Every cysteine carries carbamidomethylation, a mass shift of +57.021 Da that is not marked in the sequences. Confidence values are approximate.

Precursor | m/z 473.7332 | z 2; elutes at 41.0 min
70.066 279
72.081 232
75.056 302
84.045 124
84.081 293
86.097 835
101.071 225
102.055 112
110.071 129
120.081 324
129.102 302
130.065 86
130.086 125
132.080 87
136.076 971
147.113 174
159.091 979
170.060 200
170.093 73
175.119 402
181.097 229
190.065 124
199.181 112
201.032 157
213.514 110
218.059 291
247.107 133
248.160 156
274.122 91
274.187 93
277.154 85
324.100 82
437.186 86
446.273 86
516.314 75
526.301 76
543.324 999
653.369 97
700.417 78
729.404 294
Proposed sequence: GCWPTVAR
Reliability: secure, 99%
Molecular formula: C41H63N13O11S
Calculated monoisotopic mass: 945.4491 Da
Error: +2.9 ppm
Explained intensity: 39%
Cleavages seen: 4 of 7
Precursor neutral mass: 945.452 Da
Residues the ladder does not order: G1-C2, T5-A7
Assignments: y5 (543.324), imm(W) (159.091), y1 (175.119), y6 (729.404), b2 (218.059), imm(P) (70.066), imm(V) (72.081), a2 (190.065), y4 (446.273), y5-NH3 (526.301)

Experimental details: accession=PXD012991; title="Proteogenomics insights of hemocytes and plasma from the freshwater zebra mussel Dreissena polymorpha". The biological material was derived from Dreissena polymorpha. Digestion enzyme: trypsin. Instrument | Q Exactive.